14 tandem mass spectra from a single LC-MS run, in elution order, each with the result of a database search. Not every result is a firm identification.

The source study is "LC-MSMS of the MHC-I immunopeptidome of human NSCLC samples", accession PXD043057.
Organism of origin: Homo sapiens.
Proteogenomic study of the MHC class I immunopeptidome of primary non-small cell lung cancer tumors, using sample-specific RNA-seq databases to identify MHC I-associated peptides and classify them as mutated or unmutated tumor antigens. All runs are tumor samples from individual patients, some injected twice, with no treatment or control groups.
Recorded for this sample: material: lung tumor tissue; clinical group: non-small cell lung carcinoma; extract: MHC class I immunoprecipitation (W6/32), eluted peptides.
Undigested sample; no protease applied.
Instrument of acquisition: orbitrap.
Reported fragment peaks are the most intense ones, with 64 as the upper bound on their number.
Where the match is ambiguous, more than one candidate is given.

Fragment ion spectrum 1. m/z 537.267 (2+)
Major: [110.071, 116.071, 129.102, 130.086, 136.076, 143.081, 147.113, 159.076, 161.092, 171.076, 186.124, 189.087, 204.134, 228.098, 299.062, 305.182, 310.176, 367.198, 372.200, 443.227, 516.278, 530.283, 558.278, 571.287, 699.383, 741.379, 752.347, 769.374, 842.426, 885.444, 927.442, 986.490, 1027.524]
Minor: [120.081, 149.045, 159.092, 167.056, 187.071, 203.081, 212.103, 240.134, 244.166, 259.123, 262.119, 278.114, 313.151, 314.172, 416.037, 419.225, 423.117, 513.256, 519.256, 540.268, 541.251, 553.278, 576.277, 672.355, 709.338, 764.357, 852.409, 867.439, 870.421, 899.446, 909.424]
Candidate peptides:
* STGEKGFGYK (prob. 0.99)
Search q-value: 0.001
Source protein: Peptidyl-prolyl cis-trans isomerase A (PPIA, P62937)
Protein's organism: Homo sapiens
Labelled peaks: [(129.102, "y1-H2O"), (147.113, "y1"), (571.287, "y5"), (136.076, "immonium Y"), (130.086, "y1-NH3"), (885.444, "y8"), (986.490, "y9"), (699.383, "y6"), (161.092, "a2"), (189.087, "b2"), (367.198, "y3"), (443.227, "y8++"), (171.076, "b2-H2O"), (228.098, "b3-H2O"), (310.176, "y2"), (764.357, "b8"), (262.119, "internal GFG"), (867.439, "y8-H2O"), (120.081, "immonium F")]
Probable co-eluting peptide: RTNWPNTGK, 2+, precursor 537.28. Ions: y2 204.134, y3 305.182, b3 372.200, y4 419.225, y5 516.278, b4 558.278, b6 769.374, b7 870.421, b8 927.442

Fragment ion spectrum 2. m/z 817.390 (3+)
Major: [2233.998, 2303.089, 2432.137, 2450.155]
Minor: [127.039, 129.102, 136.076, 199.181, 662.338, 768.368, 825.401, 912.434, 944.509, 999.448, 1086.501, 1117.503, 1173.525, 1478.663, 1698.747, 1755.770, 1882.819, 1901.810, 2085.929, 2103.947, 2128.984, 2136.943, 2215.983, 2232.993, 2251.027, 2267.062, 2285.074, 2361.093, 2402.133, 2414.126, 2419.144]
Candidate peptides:
* AKPRNQGGYGGSSSSSSYGSGRRF (prob. 0.90)
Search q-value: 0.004
Labelled peaks: [(2450.155, "precursor"), (2233.998, "y22-NH3"), (2285.074, "b23"), (2251.027, "y22"), (1755.770, "y18"), (2136.943, "y21-NH3"), (662.338, "y6-NH3"), (999.448, "y20++"), (2128.984, "b22"), (912.434, "y8-NH3"), (2361.093, "y23-H2O"), (1086.501, "y10-NH3"), (2267.062, "b23-H2O"), (825.401, "y7-NH3"), (136.076, "immonium Y"), (1117.503, "y22-NH3++"), (1173.525, "y11-NH3"), (1478.663, "y15"), (1698.747, "y17")]

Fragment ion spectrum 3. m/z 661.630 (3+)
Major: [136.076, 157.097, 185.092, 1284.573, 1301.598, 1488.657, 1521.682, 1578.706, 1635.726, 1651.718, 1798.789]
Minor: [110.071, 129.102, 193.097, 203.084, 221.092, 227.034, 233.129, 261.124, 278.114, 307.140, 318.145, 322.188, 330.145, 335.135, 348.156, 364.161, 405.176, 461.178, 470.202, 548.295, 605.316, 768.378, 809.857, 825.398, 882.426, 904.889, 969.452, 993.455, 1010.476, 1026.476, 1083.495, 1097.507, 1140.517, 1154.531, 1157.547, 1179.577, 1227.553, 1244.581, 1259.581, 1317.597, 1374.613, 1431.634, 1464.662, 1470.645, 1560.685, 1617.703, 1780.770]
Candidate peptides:
* SPYGGGYGSGGGSGGYGSRRF (prob. 0.90)
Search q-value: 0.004
Source protein: Heterogeneous nuclear ribonucleoprotein A3 (HNRNPA3, P51991)
Protein's organism: Homo sapiens
Labelled peaks: [(1635.726, "y18"), (1798.789, "y19"), (136.076, "immonium Y"), (1578.706, "y17"), (1301.598, "y14"), (157.097, "a2"), (1521.682, "y16"), (185.092, "b2"), (1284.573, "y14-NH3"), (1464.662, "y15"), (1617.703, "y18-H2O"), (233.129, "internal PY-CO"), (1780.770, "y19-H2O"), (1140.517, "y12-NH3"), (1244.581, "y13"), (1157.547, "y12"), (1227.553, "y13-NH3"), (605.316, "y5-NH3"), (330.145, "b3-H2O"), (882.426, "y8-NH3"), (1083.495, "y11-NH3"), (969.452, "y9-NH3"), (1026.476, "y10-NH3"), (193.097, "internal YG-CO"), (221.092, "internal YG"), (825.398, "y7-NH3"), (335.135, "internal YGGG"), (261.124, "internal PY"), (1560.685, "y17-H2O"), (768.378, "y6-NH3"), (348.156, "b3"), (278.114, "internal YGG"), (322.188, "y2"), (548.295, "y4-NH3"), (405.176, "b4"), (318.145, "internal PYG"), (809.857, "y18-NH3++")]

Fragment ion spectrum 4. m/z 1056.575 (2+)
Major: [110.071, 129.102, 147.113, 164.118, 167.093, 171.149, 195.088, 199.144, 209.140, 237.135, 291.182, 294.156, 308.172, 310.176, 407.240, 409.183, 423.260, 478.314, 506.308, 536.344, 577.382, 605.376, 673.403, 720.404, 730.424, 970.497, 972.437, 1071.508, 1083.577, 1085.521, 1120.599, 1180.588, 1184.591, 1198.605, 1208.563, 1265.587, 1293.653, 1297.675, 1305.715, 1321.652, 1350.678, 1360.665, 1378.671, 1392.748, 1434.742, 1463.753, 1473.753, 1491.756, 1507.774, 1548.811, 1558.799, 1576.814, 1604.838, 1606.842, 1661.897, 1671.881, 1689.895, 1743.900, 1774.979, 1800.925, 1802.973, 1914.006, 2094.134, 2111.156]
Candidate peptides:
* VVIGHVDSGKSTTTGHLIYK (prob. 0.99)
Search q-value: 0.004
Labelled peaks: [(1661.897, "a17"), (1689.895, "b17"), (1576.814, "b16"), (1548.811, "a16"), (1507.774, "y14"), (506.308, "b5"), (110.071, "immonium H"), (478.314, "a5"), (1800.925, "y17"), (199.144, "b2"), (308.172, "internal IGH"), (171.149, "a2"), (1606.842, "y15"), (1392.748, "y13"), (605.376, "b6"), (195.088, "internal GH"), (1743.900, "y16"), (1802.973, "b18"), (1914.006, "y18"), (720.404, "b7"), (310.176, "y2"), (407.240, "internal VIGH"), (1120.599, "y10"), (536.344, "y4"), (423.260, "y3"), (577.382, "a6"), (1671.881, "b17-H2O"), (1558.799, "b16-H2O"), (1305.715, "y12"), (409.183, "internal GHVD"), (294.156, "internal GHV"), (129.102, "y1-H2O"), (673.403, "y5"), (730.424, "y6"), (1774.979, "a18"), (167.093, "internal GH-CO"), (237.135, "internal HV"), (147.113, "y1"), (209.140, "internal HV-CO")]

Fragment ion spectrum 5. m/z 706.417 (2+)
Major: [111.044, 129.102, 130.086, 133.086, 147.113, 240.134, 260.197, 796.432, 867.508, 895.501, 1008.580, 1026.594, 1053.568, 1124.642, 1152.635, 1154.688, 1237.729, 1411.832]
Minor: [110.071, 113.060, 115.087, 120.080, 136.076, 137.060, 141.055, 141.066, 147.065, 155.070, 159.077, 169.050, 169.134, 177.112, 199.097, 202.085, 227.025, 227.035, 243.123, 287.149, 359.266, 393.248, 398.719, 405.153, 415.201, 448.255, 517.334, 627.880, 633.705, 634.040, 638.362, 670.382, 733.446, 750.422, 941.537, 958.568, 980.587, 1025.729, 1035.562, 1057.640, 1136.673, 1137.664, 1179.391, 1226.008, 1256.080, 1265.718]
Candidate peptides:
* GTVPVGRVETGVLK (prob. 0.99)
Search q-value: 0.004
Labelled peaks: [(1154.688, "y11"), (1124.642, "a12"), (129.102, "y1-H2O"), (895.501, "b9"), (1152.635, "b12"), (1053.568, "b11"), (1237.729, "a13"), (147.113, "y1"), (1411.832, "precursor"), (130.086, "y1-NH3"), (867.508, "a9"), (260.197, "y2"), (240.134, "b3-H2O"), (159.077, "b2"), (1265.718, "b13"), (1137.664, "y11-NH3"), (1136.673, "y11-H2O"), (1057.640, "y10"), (638.362, "internal PVGRVE"), (941.537, "y9-NH3"), (958.568, "y9"), (517.334, "y5"), (141.066, "b2-H2O"), (1035.562, "b11-H2O"), (448.255, "b9++"), (359.266, "y3")]

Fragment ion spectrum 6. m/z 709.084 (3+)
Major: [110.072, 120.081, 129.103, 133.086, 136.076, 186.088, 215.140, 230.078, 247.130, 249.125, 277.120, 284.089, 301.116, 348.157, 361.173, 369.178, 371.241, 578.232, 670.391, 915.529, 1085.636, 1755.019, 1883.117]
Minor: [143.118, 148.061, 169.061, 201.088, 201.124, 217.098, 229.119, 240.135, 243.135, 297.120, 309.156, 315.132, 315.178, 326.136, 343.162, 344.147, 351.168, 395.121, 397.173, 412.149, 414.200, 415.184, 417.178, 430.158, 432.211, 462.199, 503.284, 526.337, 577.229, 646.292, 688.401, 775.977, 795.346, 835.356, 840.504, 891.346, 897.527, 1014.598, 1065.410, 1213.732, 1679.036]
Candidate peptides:
* LEKGLDGAKKAVGGLGKLGKDA (prob. 0.90)
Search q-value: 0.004
Source protein: Dermcidin (DCD, P81605)
Protein's organism: Homo sapiens
Labelled peaks: [(1883.117, "y20"), (915.529, "y10"), (1755.019, "y19"), (1085.636, "y12"), (215.140, "a2"), (670.391, "y7-H2O"), (1014.598, "y11"), (243.135, "b2"), (688.401, "y7"), (1213.732, "y13"), (897.527, "y10-H2O"), (503.284, "y5"), (840.504, "y9-H2O")]

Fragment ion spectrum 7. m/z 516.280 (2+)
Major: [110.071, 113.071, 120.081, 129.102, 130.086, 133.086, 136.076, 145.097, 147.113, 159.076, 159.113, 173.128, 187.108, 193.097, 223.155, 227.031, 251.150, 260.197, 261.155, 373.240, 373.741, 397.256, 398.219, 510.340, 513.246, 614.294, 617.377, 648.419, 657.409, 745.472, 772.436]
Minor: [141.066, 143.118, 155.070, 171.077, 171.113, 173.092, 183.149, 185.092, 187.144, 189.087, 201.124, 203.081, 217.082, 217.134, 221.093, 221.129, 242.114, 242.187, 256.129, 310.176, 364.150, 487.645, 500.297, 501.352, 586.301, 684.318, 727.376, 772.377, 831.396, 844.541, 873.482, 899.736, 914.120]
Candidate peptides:
* GTTDFIHLK (prob. 0.99)
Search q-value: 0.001
Source protein: Probable JmjC domain-containing histone demethylation protein 2C (JMJD1C, Q15652)
Protein's organism: Homo sapiens
Labelled peaks: [(110.071, "immonium H"), (120.081, "immonium F"), (129.102, "y1-H2O"), (397.256, "y3"), (772.436, "y6"), (657.409, "y5"), (147.113, "y1"), (130.086, "y1-NH3"), (260.197, "y2"), (398.219, "internal FIH"), (510.340, "y4"), (513.246, "internal DFIH"), (159.076, "b2"), (873.482, "y7"), (141.066, "b2-H2O"), (242.114, "b3-H2O"), (364.150, "internal TDF"), (242.187, "y2-H2O")]

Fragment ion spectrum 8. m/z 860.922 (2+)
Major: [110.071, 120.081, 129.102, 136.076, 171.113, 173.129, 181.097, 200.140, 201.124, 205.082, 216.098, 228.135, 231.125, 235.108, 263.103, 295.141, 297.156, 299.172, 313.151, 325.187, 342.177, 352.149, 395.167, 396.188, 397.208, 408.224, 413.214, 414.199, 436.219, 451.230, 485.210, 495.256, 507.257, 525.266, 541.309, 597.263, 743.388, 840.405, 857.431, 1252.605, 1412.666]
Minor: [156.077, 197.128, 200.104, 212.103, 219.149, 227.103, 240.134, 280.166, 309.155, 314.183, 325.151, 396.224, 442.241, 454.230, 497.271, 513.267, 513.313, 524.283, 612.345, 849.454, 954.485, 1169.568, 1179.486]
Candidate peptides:
* AKNQVAMNPTNTVFDA (prob. 0.99)
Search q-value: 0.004
Source protein: Heat shock cognate 71 kDa protein (HSPA8, P11142)
Protein's organism: Homo sapiens
Labelled peaks: [(120.081, "immonium F"), (857.431, "b8"), (1252.605, "b12-H2O"), (743.388, "b7"), (414.199, "internal PTNT"), (200.140, "b2"), (342.177, "internal NQV"), (313.151, "internal NPT"), (541.309, "b5"), (295.141, "internal NPT-H2O"), (299.172, "internal QVA"), (297.156, "b3-NH3"), (205.082, "y2"), (413.214, "internal NQVA"), (352.149, "y3"), (840.405, "b8-NH3"), (524.283, "b5-NH3"), (954.485, "b9"), (612.345, "b6"), (442.241, "b4"), (513.267, "internal PTNTV"), (1169.568, "b11"), (513.313, "a5"), (314.183, "b3")]

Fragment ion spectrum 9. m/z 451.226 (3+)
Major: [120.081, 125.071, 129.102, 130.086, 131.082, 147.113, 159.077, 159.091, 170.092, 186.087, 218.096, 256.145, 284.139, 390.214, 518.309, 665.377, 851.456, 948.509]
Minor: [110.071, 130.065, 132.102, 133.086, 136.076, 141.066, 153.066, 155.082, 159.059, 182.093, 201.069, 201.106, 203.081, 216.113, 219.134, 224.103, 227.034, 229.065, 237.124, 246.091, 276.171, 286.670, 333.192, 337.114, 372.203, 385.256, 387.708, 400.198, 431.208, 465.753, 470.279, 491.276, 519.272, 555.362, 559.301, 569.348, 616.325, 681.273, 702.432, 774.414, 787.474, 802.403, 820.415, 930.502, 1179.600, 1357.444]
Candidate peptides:
* SANMPWFKGWK (prob. 0.99)
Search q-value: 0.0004
Labelled peaks: [(131.082, "a2"), (948.509, "y7"), (851.456, "y6"), (665.377, "y5"), (129.102, "y1-H2O"), (284.139, "internal PW"), (159.077, "b2"), (120.081, "immonium F"), (390.214, "y3"), (218.096, "internal NM-CO"), (518.309, "y4"), (256.145, "internal PW-CO"), (186.087, "internal AN"), (130.086, "y1-NH3"), (159.091, "immonium W"), (147.113, "y1"), (431.208, "internal PWF"), (276.171, "internal FK"), (802.403, "internal PWFKGW"), (333.192, "y2"), (519.272, "internal WFKG"), (559.301, "internal PWFK"), (372.203, "y3-H2O"), (141.066, "b2-H2O"), (616.325, "internal PWFKG"), (246.091, "internal NM")]

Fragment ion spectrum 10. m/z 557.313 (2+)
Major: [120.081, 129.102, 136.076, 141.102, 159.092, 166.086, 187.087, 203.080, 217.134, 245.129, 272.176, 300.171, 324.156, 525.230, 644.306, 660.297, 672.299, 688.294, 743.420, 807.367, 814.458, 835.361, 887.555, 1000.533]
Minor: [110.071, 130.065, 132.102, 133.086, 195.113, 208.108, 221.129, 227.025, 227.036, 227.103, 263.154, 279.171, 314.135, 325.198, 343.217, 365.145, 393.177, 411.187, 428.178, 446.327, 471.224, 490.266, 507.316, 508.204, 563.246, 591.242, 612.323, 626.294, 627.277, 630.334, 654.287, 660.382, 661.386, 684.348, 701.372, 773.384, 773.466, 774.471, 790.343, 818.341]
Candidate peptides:
* LWAPRPFNL (prob. 0.75)
Labelled peaks: [(120.081, "immonium F"), (814.458, "y7"), (743.420, "y6"), (272.176, "a2"), (1000.533, "y8"), (159.092, "immonium W"), (300.171, "b2"), (490.266, "y4"), (612.323, "internal PRPFN"), (343.217, "a3"), (325.198, "internal APR"), (132.102, "y1")]

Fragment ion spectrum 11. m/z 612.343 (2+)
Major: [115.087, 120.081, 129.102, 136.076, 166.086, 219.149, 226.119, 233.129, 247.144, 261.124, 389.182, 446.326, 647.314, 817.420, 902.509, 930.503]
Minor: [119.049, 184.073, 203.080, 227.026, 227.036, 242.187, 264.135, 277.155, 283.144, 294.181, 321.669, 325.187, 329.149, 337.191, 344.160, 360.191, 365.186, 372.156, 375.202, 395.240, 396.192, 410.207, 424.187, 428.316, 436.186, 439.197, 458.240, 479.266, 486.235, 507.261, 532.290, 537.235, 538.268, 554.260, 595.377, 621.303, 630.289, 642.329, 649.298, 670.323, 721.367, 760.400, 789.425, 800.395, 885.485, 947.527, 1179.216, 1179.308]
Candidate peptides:
* RFLDDLGLKF (prob. 0.99)
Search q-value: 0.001
Source protein: Desmoglein-2 (DSG2, Q14126)
Protein's organism: Homo sapiens
Labelled peaks: [(120.081, "immonium F"), (902.509, "a8"), (817.420, "b7"), (647.314, "b5"), (166.086, "y1"), (930.503, "b8"), (532.290, "b4"), (294.181, "y2"), (630.289, "b5-NH3"), (789.425, "a7"), (800.395, "b7-NH3"), (277.155, "y2-NH3"), (760.400, "b6")]

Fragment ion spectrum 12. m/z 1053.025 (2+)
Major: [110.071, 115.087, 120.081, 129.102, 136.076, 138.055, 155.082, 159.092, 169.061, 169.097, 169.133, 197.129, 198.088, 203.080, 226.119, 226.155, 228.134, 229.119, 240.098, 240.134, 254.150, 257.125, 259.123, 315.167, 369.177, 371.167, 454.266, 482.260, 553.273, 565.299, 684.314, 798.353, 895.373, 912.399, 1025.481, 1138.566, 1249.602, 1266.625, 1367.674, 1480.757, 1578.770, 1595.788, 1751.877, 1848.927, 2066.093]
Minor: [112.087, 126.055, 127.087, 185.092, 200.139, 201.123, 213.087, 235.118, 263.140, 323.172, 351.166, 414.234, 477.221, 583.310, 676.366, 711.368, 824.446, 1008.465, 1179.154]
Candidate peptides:
* NAAPGVDLTQLLNNMRSQY (prob. 0.99)
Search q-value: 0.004
Source protein: Keratin, type I cytoskeletal 10 (KRT10, P13645)
Protein's organism: Homo sapiens
Labelled peaks: [(1848.927, "y16"), (1367.674, "y11"), (1595.788, "y13"), (369.177, "internal PGVD"), (1025.481, "y8"), (912.399, "y7"), (136.076, "immonium Y"), (1138.566, "y9"), (1480.757, "y12"), (1266.625, "y10"), (155.082, "internal PG"), (257.125, "b3"), (798.353, "y6"), (1751.877, "y15"), (254.150, "internal PGV"), (226.119, "internal APG"), (240.098, "b3-NH3"), (1249.602, "y10-NH3"), (1578.770, "y13-NH3"), (553.273, "y4"), (482.260, "internal PGVDL"), (684.314, "y5"), (895.373, "y7-NH3"), (169.097, "internal AP"), (240.134, "internal AAP"), (229.119, "internal DL"), (228.134, "internal LN"), (169.061, "b2-NH3"), (201.123, "internal DL-CO"), (1008.465, "y8-NH3"), (200.139, "internal LN-CO"), (112.087, "immonium R-NH3"), (127.087, "internal PG-CO"), (583.310, "internal PGVDLT")]

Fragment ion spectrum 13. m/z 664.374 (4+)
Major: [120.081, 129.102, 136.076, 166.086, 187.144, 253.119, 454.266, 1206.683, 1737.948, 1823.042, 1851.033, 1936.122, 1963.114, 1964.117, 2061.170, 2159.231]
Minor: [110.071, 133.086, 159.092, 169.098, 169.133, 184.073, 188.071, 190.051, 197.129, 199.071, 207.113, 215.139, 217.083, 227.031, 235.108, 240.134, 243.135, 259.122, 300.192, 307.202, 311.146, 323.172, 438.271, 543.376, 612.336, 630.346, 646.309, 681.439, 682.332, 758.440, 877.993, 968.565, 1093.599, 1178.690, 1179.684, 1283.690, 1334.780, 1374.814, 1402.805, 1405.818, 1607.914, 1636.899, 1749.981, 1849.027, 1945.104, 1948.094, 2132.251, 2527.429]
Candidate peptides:
* TLSEKAKPALEDLRQGLLPVLESF (prob. 0.90)
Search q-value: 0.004
Source protein: Apolipoprotein A-I (APOA1, P02647)
Protein's organism: Homo sapiens
Labelled peaks: [(1964.117, "b18"), (1851.033, "b17"), (120.081, "immonium F"), (166.086, "y1"), (1823.042, "a17"), (1737.948, "b16"), (253.119, "y2"), (187.144, "a2"), (1936.122, "a18"), (2061.170, "b19"), (630.346, "b6"), (215.139, "b2"), (197.129, "b2-H2O"), (243.135, "internal LE"), (612.336, "b6-H2O"), (758.440, "b7"), (235.108, "y2-H2O"), (217.083, "internal SE"), (169.098, "internal PA"), (1283.690, "b12"), (199.071, "internal SE-H2O")]

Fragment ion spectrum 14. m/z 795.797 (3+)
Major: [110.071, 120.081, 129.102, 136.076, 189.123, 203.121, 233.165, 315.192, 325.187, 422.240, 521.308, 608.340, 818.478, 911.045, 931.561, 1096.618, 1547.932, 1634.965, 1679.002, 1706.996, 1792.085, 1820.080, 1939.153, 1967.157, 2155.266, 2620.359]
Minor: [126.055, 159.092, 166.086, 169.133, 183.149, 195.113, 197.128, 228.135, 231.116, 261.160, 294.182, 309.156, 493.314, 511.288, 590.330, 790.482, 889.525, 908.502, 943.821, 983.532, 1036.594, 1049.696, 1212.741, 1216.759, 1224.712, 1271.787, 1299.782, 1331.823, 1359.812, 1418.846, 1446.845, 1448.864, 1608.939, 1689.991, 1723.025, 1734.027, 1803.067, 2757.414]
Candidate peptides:
* MVPPVQVSPLIKLGRYSALFLG (prob. 0.90)
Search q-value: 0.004
Source protein: ATP synthase F(0) complex subunit e, mitochondrial (ATP5ME, P56385)
Protein's organism: Homo sapiens
Labelled peaks: [(120.081, "immonium F"), (203.121, "a2"), (2155.266, "y20"), (136.076, "immonium Y"), (422.240, "internal PPVQ"), (1547.932, "y14"), (608.340, "internal PPVQVS"), (189.123, "y2"), (1634.965, "y15"), (325.187, "internal PVQ"), (1096.618, "y10"), (521.308, "internal PPVQV"), (1224.712, "y11"), (294.182, "internal VPP"), (983.532, "y9"), (1734.027, "y16"), (231.116, "b2"), (511.288, "internal PVQVS"), (908.502, "y8-H2O")]